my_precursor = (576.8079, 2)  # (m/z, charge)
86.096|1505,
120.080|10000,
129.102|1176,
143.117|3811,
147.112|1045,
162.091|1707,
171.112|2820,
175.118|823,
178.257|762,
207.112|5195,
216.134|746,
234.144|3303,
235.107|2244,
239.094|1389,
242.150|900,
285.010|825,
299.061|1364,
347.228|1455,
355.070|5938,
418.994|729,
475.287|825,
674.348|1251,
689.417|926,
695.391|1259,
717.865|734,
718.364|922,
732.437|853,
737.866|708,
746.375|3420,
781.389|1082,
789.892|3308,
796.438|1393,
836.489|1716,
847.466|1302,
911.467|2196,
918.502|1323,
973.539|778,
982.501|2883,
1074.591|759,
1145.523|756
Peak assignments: 175.118: y1 +R | 695.391: y5 | 796.438: y6 +T | 911.467: y7 +D | 982.501: y8 +A | 171.112: b2 +GL | 242.150: b3 +A | 732.437: y6-64 | 847.466: y7-64 | 918.502: y8-64 | 143.117: a2 | 86.096: imm(L/I) | 120.080: imm(F)
Ranking:
1) GLADTFM(+15.99)LLR [0.99]
Mods: oxidation on M7
Formula: C51H85N13O15S
Intensity explained: 41%
Bond coverage: 5 of 9
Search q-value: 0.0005
Measured neutral mass: 1151.601 Da
Termini: one end was not made by the enzyme
Order not shown by the fragments: G1-L2, F6-L9

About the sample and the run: Digestion protease: trypsin. Fragmentation | HCD.